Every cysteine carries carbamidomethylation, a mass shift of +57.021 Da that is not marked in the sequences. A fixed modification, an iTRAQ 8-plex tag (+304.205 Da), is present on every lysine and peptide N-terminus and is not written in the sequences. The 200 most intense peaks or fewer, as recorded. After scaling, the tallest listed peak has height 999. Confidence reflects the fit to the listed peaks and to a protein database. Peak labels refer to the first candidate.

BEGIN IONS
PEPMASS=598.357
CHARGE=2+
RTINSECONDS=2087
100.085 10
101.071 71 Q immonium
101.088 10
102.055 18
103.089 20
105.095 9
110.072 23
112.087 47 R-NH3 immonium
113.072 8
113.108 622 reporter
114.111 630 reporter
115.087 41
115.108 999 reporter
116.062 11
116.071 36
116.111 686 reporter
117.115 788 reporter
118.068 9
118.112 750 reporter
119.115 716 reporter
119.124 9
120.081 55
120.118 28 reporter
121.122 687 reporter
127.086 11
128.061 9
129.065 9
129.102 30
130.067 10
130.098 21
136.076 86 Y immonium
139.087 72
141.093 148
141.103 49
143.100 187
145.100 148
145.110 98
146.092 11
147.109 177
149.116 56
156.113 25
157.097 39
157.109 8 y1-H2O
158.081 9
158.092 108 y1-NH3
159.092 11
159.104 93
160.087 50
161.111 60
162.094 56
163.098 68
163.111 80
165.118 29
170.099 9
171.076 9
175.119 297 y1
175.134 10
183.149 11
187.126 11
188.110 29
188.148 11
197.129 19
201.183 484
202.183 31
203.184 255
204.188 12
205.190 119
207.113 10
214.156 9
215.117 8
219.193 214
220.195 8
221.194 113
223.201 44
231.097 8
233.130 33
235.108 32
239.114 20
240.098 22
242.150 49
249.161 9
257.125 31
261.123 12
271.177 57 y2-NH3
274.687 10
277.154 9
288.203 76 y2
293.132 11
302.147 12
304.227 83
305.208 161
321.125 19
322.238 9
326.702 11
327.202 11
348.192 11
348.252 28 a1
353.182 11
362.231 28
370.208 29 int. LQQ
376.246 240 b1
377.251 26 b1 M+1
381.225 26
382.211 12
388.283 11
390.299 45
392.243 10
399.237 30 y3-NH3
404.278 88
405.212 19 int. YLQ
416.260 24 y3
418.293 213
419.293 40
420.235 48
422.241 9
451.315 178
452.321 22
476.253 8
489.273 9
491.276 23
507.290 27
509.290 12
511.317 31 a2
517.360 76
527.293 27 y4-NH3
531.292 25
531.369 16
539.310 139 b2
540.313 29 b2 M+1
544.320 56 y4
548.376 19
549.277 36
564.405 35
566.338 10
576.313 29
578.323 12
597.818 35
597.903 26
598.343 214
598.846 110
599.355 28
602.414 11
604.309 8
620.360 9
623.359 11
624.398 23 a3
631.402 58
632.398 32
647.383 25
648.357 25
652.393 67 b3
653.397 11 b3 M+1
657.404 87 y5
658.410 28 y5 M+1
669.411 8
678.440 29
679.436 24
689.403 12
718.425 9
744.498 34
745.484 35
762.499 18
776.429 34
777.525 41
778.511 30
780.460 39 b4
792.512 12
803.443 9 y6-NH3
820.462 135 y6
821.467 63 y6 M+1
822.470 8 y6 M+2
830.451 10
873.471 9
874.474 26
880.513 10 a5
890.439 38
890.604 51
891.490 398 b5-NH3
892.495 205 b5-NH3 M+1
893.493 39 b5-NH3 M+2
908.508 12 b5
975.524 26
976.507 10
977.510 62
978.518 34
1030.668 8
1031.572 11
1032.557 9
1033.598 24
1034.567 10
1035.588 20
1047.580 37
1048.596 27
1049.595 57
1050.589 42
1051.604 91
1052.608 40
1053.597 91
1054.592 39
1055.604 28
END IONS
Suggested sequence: AYLQQLR (very high)
Modified residues: only the fixed ones; Molecular formula: C47[13C]7H90N15[15N]O14; Cleavages seen: 6 of 6; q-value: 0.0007; Protein: Actin-related protein 2/3 complex subunit 3 (ARPC3, O15145); Position in protein: 131-137; Species: Homo sapiens; Residues the ladder does not order: none

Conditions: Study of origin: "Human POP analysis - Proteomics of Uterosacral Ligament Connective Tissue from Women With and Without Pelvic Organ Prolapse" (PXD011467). The sample material stems from Homo sapiens. Digested with trypsin. Data acquired on Q Exactive.